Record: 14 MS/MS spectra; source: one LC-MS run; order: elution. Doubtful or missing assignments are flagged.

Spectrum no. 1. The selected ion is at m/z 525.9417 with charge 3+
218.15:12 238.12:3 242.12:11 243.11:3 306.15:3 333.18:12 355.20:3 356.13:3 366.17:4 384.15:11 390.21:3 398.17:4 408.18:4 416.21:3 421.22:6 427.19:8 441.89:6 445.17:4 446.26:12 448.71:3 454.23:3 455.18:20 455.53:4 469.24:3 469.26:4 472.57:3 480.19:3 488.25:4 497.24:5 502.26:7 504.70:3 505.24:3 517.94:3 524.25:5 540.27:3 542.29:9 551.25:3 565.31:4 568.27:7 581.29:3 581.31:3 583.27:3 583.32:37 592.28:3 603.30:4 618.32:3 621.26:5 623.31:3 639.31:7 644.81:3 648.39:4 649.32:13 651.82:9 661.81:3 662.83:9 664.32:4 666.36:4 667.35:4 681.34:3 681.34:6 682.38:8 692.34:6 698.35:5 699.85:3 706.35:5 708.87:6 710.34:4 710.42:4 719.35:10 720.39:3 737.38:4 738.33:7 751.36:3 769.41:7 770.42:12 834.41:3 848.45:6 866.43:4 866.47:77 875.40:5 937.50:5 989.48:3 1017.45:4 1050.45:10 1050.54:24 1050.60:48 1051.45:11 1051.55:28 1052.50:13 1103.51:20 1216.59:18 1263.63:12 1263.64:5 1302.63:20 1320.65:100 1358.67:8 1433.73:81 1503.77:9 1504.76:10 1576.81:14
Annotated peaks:
y2+ +AK	218.15
y3+ +D	333.18
y4+ +L	446.26
y5+ +H	583.32
y6+ +V	682.38
y7+ +S	769.41
y8+ +P	866.47
y9+ +A	937.50
y9++	469.26
y10+ +N	1051.55
y12+ +T(-h2o)E	1263.63
y13+ +G	1320.65
y14+ +L	1433.73
y15+ +A	1504.76
b7+	639.31
b8+ +A	710.34
b14+	1358.67
y5-H2O+	565.31
y8-H2O+	848.45
y12-H2O++	623.31
y13-H2O+	1302.63
y13-H2O++	651.82
y14-NH3++	708.87
b8-H2O+	692.34
b15-H2O++	706.35
APSV internal	355.20
HLD internal	366.17
GT(-h2o)EN internal	384.15
T(-h2o)ENA internal	398.17
PSVH internal	421.22
PSVHLD internal	649.32
Likeliest peptide: AALGT(-h2o)ENAPSVHLDAK - 65%; else AALGTE(-h2o)NAPSVHLDAK - 25%
Too few site-determining ions to place the modification firmly.
Source protein: Sulfate transporter/antisigma-factor antagonist STAS (Amuc_1122, B2UR63)

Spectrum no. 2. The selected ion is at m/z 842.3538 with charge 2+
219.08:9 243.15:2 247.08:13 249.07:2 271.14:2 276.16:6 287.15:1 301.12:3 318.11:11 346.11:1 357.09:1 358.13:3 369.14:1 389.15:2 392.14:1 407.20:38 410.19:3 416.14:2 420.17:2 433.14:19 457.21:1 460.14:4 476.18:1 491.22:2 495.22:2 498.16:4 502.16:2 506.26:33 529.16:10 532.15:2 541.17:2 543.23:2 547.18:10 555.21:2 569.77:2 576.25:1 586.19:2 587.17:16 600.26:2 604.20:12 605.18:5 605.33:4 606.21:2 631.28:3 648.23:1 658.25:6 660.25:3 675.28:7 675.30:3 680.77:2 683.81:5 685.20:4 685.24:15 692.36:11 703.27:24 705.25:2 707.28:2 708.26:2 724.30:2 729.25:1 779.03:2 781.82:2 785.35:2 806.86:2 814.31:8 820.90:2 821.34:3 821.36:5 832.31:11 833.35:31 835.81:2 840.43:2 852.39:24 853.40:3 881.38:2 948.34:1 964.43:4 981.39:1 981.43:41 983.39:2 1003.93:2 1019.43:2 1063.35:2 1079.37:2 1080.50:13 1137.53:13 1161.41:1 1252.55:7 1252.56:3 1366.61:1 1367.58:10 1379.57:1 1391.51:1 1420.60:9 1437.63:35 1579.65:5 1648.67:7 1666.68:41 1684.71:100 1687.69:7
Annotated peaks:
y2+ +EK	276.16
y3+ +M	407.20
y4+ +V	506.26
y5+ +V	605.33
y6+ +S	692.36
y7+ +C(cam)	852.39
y8+ +E	981.43
y8++	491.22
y9+ +V	1080.50
y10+ +G	1137.53
y12+ +DN	1366.61
y12++	683.81
y13+ +A	1437.63
b2+ +DM	247.08
b3+ +A	318.11
b4+ +D	433.14
b5+ +N	547.18
b6+ +G	604.20
b7+ +V	703.27
b8+ +E	832.31
b10+ +C(cam)S	1079.37
y12-NH3++	675.30
y13-NH3+	1420.60
b5-H2O+	529.16
b6-H2O+	586.19
b6-NH3+	587.17
b8-H2O+	814.31
b11-NH3+	1161.41
b13-NH3+	1391.51
a2+	219.08
a7+	675.28
parent-H2O++	833.35
NGV internal	271.14
ADN internal	301.12
ADNG internal	358.13
VEC(cam) internal	389.15
VEC(cam)S internal	476.18
Likeliest peptide: DMADNGVEC(cam)SVVMEK - 99%
Calculated monoisotopic mass: 1682.6950 Da
Mass error: -1.2 ppm
Bond coverage: 12 of 14
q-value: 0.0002

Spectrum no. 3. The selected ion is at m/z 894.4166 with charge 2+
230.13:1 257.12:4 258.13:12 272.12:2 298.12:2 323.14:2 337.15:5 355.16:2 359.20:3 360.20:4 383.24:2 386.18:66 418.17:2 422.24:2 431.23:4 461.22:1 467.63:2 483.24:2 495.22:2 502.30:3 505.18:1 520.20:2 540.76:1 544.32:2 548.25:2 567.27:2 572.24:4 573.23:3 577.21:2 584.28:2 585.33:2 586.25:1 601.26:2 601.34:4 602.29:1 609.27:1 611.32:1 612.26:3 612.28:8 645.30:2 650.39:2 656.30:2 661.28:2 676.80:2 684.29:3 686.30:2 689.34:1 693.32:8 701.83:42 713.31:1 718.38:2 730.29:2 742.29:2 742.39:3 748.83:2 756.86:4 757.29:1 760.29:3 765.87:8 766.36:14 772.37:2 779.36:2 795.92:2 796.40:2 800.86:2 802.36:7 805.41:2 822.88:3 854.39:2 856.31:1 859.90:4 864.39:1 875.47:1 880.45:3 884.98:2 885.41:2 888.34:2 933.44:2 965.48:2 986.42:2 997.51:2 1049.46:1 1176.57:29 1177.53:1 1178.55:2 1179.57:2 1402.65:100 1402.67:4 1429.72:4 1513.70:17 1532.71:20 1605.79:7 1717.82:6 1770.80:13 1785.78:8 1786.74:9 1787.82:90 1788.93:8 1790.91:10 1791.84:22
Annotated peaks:
y3+ +NAR	360.20
y4+ +A	431.23
y5+ +I	544.32
y6+ +G	601.34
y9+ +YSN	965.48
y11+ +PN	1176.57
y13+ +PE	1402.67
y13++	701.83
y14++ +Q	765.87
b2+ +AW	258.13
b3+ +Q	386.18
b4+ +P	483.24
b5+ +E	612.28
b8+ +PNY	986.42
y13-NH3++	693.32
y14-NH3+	1513.70
y14-H2O++	756.86
a2+	230.13
a5+	584.28
parent-H2O++	885.41
ANA internal	257.12
QPE-H2O internal	337.15
QPE internal	355.16
PEPNY internal	601.26
Likeliest peptide: AWQPEPNYSNGIANAR - 90%
Calculated monoisotopic mass: 1786.8387 Da
Mass error: -11.2 ppm
Bond coverage: 10 of 15
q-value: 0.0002
Source protein: Uncharacterized protein (Amuc_1412, B2UKW2)

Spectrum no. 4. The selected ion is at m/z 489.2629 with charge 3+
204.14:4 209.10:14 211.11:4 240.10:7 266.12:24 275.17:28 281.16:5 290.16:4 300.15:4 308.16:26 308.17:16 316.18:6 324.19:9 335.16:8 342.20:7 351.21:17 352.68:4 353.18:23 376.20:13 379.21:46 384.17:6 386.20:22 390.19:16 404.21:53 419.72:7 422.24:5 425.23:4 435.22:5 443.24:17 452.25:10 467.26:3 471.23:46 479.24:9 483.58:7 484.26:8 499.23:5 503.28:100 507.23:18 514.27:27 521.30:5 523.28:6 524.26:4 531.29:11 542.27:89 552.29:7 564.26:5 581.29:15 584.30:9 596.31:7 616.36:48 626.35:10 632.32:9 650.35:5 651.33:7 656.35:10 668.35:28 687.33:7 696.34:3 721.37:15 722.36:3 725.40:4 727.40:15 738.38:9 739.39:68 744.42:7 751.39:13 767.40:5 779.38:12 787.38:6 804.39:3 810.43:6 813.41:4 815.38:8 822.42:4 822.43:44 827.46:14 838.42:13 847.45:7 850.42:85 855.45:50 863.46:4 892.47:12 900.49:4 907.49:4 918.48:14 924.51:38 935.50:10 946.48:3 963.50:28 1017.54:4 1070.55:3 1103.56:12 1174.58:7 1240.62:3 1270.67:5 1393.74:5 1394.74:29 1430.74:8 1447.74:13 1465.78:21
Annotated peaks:
y2+ +GK	204.14
y3+ +A	275.17
y4+ +E	404.21
y5+ +V	503.28
y6+ +I	616.36
y7+ +Q	744.42
y8+ +T(-h2o)	827.46
y9+ +P	924.51
y13+	1394.74
b2+ +AH	209.10
b3+ +G	266.12
b4+ +L	379.21
b5+ +Y	542.27
b7+ +PT(-h2o)	722.36
b8+ +Q	850.42
b9+ +I	963.50
b11++ +VE	596.31
y4-H2O+	386.20
y7-NH3+	727.40
y8-NH3+	810.43
y9-NH3+	907.49
y10-NH3+	1070.55
b5-H2O+	524.26
b7-H2O++	352.68
b9-NH3+	946.48
b10-NH3++	523.28
b11-NH3+	1174.58
a4+	351.21
a5+	514.27
a8+	822.43
a9+	935.50
parent+	1465.78
VEA internal	300.15
HGL internal	308.17
IVE internal	342.20
PT(-h2o)QI internal	422.24
HGLY internal	471.23
PT(-h2o)QIV internal	521.30
PT(-h2o)QIVE internal	650.35
Likeliest peptide: AHGLYPT(-h2o)QIVEAGK - 90%
Calculated monoisotopic mass: 1464.7725 Da
Mass error: -3.8 ppm
Bond coverage: 12 of 13
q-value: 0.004
Source protein: Type II secretion system protein (Amuc_1584, B2ULL7)

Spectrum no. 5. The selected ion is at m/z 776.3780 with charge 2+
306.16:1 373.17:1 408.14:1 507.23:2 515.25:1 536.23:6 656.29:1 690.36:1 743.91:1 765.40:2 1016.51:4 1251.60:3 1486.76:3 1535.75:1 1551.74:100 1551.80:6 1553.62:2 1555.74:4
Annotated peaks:
y2+ +MR	306.16
y6+	690.36
y9+ +PQT	1016.51
b3+ +KDE	373.17
b4+ +Y	536.23
parent+	1551.74
Likeliest peptide: KDEYPQTAAIEMR - 85%; else anything else - 15%
Calculated monoisotopic mass: 1550.7399 Da
Mass error: +1.0 ppm
Bond coverage: 4 of 12
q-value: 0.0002
Source protein: Glutamate decarboxylase (Amuc_0372, B2UN99)

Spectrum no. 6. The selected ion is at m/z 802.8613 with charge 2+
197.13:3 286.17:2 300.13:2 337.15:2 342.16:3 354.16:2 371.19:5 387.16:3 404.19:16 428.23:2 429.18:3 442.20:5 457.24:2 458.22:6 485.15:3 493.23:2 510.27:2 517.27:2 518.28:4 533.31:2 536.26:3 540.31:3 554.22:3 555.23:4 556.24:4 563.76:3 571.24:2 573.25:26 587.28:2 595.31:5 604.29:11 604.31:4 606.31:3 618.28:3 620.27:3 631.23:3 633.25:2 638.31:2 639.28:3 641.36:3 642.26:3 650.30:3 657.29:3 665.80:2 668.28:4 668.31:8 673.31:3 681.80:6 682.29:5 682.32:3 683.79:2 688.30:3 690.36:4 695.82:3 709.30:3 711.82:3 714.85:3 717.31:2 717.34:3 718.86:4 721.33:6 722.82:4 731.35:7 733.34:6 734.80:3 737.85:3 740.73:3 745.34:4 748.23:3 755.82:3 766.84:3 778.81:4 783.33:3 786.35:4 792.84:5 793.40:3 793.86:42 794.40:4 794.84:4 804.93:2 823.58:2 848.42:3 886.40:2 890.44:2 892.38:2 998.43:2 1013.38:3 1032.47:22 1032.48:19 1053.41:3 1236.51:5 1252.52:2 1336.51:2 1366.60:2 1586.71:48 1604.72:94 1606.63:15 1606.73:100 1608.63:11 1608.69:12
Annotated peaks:
y3+ +NDR	404.19
y4+ +I	517.27
y5+ +S	604.31
y6+ +E	733.34
y8+ +PW(ox)	1032.48
y11++ +ESD	682.29
b3+ +QLE	371.19
b4+ +S	458.22
b5+ +D	573.25
y3-NH3+	387.16
y5-NH3+	587.28
b3-NH3+	354.16
parent-H2O++	793.86
parent+	1604.72
Likeliest peptide: QLESDPW(ox)ESINDR - 60%; else QLESDP(ox)WESINDR - 10%; else anything else - 30%
Too few site-determining ions to place the modification firmly.

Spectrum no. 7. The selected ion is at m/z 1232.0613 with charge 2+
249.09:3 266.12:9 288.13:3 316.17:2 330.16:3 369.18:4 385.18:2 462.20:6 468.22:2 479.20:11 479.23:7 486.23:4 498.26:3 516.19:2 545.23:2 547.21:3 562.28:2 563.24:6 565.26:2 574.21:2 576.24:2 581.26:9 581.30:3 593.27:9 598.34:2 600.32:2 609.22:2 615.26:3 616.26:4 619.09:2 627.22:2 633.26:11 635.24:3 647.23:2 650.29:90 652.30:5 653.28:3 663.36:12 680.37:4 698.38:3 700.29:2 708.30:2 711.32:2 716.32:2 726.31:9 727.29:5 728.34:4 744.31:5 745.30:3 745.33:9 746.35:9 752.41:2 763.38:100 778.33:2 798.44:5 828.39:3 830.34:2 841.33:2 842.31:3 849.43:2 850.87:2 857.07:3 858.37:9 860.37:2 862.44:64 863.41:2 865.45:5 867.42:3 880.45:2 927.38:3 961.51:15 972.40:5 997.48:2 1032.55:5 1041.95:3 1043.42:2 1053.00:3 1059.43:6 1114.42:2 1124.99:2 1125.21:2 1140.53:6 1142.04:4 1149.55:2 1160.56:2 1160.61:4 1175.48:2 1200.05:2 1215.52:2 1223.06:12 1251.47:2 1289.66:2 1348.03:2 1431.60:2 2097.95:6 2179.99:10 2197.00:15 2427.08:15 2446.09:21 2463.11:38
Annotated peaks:
y8+	863.41
b5+	581.26
b6+ +Y	744.31
b7+ +N	858.37
b8+ +N	972.40
b9+ +S	1059.43
b19+	2097.95
b20+ +V	2197.00
y2-H2O+	249.09
y5-H2O+	576.24
y6-H2O+	633.26
y7-H2O+	746.35
b4-H2O+	462.20
b5-H2O+	563.24
b6-H2O+	726.31
b6-NH3+	727.29
b7-NH3+	841.33
b20-NH3+	2179.99
a6+	716.32
parent-CH4SO++	1200.05
parent-H2O++	1223.06
parent+	2463.11
Likeliest peptide: TTYNTYNNSNEQAVVLGNNVTM(ox) - 65%; else anything else - 35%

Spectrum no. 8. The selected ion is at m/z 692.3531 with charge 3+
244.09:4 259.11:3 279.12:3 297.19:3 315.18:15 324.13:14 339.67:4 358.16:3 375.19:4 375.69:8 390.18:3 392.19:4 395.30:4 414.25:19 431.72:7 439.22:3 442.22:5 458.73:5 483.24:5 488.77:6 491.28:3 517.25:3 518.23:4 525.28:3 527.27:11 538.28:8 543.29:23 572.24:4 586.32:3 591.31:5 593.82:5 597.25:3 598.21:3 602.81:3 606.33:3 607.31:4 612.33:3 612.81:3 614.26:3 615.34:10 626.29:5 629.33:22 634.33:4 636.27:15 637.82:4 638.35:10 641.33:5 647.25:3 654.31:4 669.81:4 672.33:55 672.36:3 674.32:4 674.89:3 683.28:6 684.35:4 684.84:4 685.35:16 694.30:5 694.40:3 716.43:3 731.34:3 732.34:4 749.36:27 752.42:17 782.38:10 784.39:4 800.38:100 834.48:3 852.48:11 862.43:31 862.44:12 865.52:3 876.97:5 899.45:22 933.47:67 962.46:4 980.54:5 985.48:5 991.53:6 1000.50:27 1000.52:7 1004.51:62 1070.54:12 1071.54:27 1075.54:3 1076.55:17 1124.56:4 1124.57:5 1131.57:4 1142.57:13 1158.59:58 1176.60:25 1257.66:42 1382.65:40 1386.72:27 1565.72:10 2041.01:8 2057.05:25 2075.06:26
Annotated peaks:
y3+ +GT(-h2o)R	315.18
y4+ +V	414.25
y5+ +E	543.29
y6+ +E	672.33
y7+ +Q	800.38
y8+ +V	899.45
y9+ +T	1000.50
y10+ +A	1071.54
y11+ +A	1142.57
y12++ +A	607.31
b3+ +EGH	324.13
b6+ +PNT	636.27
b7+ +L	749.36
b7++	375.19
b8+ +I	862.44
b8++	431.72
b9+ +A	933.47
b10+ +A	1004.51
b11+ +A	1075.54
b11++	538.28
b12+ +T	1176.60
y5-H2O+	525.28
y6-H2O+	654.31
y7-H2O+	782.38
y7-NH3++	392.19
y10-H2O++	527.27
y11-H2O+	1124.57
b5-H2O++	259.11
b7-H2O+	731.34
b7-NH3+	732.34
b9-NH3++	458.73
b12-H2O+	1158.59
b13-H2O+	1257.66
b13-H2O++	629.33
b14-NH3+	1386.72
parent+	2075.06
EEV internal	358.16
Likeliest peptide: EGHPNTLIAAATVQEEVGT(-h2o)R - 85%; else anything else - 15%
Calculated monoisotopic mass: 2074.0443 Da
Mass error: -3.3 ppm
Bond coverage: 13 of 19
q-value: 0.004
Source protein: Glutamyl aminopeptidase (Amuc_1103, B2UR44)

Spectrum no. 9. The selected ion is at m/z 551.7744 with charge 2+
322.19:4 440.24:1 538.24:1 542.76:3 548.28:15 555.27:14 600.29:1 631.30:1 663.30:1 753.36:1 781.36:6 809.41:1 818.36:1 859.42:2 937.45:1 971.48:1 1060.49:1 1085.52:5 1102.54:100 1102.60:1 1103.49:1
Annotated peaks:
y2+ +FR	322.19
y4+ +PE	548.28
y5+ +D	663.30
b3+ +PWR	440.24
b4+ +D	555.27
b6+ +PE	781.36
b4-NH3+	538.24
a6+	753.36
parent+	1102.54
Likeliest peptide: PWRDPEFR - 75%; else anything else - 25%

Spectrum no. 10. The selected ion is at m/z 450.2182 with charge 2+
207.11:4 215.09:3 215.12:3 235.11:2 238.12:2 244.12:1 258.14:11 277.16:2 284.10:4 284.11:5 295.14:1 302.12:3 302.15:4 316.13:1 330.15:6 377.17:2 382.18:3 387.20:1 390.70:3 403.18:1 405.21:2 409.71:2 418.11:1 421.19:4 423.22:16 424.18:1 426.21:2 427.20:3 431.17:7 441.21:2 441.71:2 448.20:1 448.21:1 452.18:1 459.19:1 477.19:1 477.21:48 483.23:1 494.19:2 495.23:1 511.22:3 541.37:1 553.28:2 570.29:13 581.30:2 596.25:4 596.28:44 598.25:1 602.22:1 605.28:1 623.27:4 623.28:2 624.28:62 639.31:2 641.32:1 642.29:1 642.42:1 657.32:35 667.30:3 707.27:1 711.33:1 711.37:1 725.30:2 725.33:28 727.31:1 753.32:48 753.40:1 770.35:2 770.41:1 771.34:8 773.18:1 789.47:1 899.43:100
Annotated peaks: -
Likeliest peptide: unidentified

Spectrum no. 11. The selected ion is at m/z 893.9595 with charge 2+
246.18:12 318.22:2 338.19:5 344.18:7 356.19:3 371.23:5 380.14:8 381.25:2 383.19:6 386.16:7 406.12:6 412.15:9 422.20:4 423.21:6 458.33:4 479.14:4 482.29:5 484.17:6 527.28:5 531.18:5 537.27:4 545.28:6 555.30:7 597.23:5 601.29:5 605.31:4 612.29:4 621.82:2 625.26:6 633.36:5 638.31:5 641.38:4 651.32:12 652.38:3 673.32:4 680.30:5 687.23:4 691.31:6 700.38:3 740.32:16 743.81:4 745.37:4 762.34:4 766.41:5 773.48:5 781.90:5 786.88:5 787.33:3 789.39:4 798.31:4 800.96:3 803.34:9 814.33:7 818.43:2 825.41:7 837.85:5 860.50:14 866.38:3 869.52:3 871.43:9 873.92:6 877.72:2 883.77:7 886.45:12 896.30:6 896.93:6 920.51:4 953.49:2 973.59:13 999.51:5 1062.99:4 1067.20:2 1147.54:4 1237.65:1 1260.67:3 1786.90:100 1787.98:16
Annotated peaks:
y2+ +VK	246.18
y4+ +LV	458.33
y7+ +VDT	773.48
y8+ +S	860.50
y9+ +L	973.59
b4+	386.16
b8+	814.33
b6-NH3+	597.23
parent+	1786.90
Likeliest peptide: ANAENNAELSVDTLVVK - 85%; else anything else - 15%
Calculated monoisotopic mass: 1785.9109 Da
Mass error: -3.6 ppm
Bond coverage: 6 of 16
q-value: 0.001
Source protein: Large ribosomal subunit protein uL22 (rplV, B2UMT4)

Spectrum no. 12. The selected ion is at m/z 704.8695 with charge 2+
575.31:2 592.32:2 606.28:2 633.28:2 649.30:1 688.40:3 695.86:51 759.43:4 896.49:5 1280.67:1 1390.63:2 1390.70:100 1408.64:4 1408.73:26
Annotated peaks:
y5+	575.31
y6+ +L	688.40
y7+ +A	759.43
y8+ +H	896.49
y10++ +TW	592.32
y11+ +P	1280.67
b5-NH3+	633.28
parent-H2O++	695.86
parent+	1408.73
Likeliest peptide: QPTWHALAESLR - 99%
Calculated monoisotopic mass: 1407.7259 Da
Mass error: -1.0 ppm
Bond coverage: 6 of 11
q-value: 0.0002
Source protein: Nitroreductase (Amuc_2137, B2UPR8)

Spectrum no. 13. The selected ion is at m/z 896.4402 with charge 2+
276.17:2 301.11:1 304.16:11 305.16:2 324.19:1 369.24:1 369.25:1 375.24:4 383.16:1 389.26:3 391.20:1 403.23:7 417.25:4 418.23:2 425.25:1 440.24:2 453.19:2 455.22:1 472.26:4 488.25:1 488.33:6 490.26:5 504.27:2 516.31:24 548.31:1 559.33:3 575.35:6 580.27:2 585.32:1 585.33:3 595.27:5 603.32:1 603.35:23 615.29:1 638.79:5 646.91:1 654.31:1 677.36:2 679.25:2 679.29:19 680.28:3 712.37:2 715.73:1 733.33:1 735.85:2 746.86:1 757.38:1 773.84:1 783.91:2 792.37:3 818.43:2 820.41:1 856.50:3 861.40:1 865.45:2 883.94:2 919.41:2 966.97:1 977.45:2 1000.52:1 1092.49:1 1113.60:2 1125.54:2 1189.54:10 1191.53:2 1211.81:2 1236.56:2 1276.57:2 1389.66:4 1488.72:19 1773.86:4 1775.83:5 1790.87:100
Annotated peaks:
y3+ +MM(ox)R	453.19
y5+ +PE	679.29
y6+ +L	792.37
y9+ +GGA	977.45
y10+ +D	1092.49
y11+ +P	1189.54
y11++	595.27
y12+ +S	1276.57
y12++	638.79
y13+ +L	1389.66
y14+ +V	1488.72
b3+ +FGV	304.16
b4+ +V	403.23
b5+ +L	516.31
b6+ +S	603.35
b11+	1000.52
b12+ +L	1113.60
y5-CH4SO+	615.29
y11-CH4SO+	1125.54
y14-H2O++	735.85
b6-H2O+	585.33
a3+	276.17
a4+	375.24
a5+	488.33
a6+	575.35
Likeliest peptide: FGVVLSPDGGALPEMM(ox)R - 50%; else FGVVLSPDGGALPEM(ox)MR - 50%
Too few site-determining ions to place the modification firmly.
Source protein: TIGR01777 family protein (Amuc_1176, B2URB6)

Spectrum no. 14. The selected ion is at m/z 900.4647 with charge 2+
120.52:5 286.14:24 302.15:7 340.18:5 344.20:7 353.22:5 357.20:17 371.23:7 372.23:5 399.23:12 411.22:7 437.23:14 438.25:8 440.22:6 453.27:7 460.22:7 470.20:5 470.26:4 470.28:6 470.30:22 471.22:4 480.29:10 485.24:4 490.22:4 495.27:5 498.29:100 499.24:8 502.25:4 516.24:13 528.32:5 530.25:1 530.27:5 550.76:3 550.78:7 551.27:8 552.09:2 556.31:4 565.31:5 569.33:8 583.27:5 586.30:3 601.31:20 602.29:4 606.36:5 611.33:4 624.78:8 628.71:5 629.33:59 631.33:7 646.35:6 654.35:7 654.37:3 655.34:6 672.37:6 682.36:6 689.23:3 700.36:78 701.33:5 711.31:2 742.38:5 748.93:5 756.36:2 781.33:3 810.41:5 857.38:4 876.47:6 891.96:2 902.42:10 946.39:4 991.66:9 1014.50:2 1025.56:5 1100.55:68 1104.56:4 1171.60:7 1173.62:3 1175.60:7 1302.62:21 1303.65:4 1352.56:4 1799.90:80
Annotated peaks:
y6+	646.35
y9++ +EEV	502.25
y10+ +P	1100.55
y10++	550.78
y11+ +A	1171.60
y11++	586.30
y12+ +M	1302.62
b3+ +N(deam)GL	286.14
b4+ +L	399.23
b5+ +V	498.29
b6+ +M	629.33
b7+ +A	700.36
b5-H2O+	480.29
b6-H2O+	611.33
b7-H2O+	682.36
a4+	371.23
a5+	470.30
a7+	672.37
parent-NH3++	891.96
parent+	1799.90
Likeliest peptide: N(deam)GLLVMAPEEVDSAVVR - 80%; else anything else - 20%

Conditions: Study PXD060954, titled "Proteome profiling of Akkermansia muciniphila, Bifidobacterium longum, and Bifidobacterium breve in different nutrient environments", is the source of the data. The biological material was derived from Akkermansia muciniphila ATCC BAA-835. Recorded for this sample: strain: ATCC BAA-835; treatment: monoculture; medium: BHI base medium; material: cell pellet; time: 24 h. The digest was prepared with trypsin. Analysis was carried out on timsTOF Pro.